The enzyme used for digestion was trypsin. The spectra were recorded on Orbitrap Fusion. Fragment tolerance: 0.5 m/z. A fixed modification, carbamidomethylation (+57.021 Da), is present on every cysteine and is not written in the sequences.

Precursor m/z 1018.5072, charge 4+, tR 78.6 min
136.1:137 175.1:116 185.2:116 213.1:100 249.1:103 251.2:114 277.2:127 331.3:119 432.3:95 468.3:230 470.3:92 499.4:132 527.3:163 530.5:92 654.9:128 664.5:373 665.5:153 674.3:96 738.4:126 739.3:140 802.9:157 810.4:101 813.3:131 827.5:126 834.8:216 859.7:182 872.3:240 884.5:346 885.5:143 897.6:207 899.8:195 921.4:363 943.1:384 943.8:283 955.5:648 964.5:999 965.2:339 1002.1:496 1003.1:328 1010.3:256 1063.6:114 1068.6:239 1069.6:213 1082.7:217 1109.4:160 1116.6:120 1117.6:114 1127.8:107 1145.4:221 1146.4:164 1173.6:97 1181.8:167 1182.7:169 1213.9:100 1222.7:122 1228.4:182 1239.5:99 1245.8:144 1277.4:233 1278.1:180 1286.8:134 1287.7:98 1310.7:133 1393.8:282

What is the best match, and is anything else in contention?
YLLHM(+15.99)GQSGIGLPDESYFRDEQHAEILAGYPVHIAK
Match probability: 0.99
Next best: none

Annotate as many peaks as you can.
m/z 964.5: b25+++
m/z 955.5: y9
m/z 1002.1: b26+++
m/z 664.5: y6
m/z 921.4: b24+++
m/z 884.5: y8
m/z 1068.6: y10
m/z 1277.4: b22++
m/z 468.3: y4
m/z 1278.1: y22-H2O++
m/z 1181.8: y11
m/z 527.3: b4
m/z 665.5: y6 iso1
m/z 885.5: y8 iso1
m/z 136.1: imm. Y
m/z 1286.8: b12
m/z 1310.7: y12
m/z 499.4: a4
m/z 277.2: b2
m/z 827.5: y7
m/z 1222.7: y21++
m/z 1116.6: b10
m/z 331.3: y3
m/z 249.1: a2
m/z 810.4: y7-NH3
m/z 1287.7: b12 iso1
m/z 1173.6: b11
m/z 674.3: b5

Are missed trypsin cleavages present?
The missed-cleavage count is 1, with no cut after R19.

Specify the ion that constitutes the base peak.
m/z 964.5: b25+++, the first 25 residues (YLLHMGQSGIGLPDESYFRDEQHAE), charge 3+.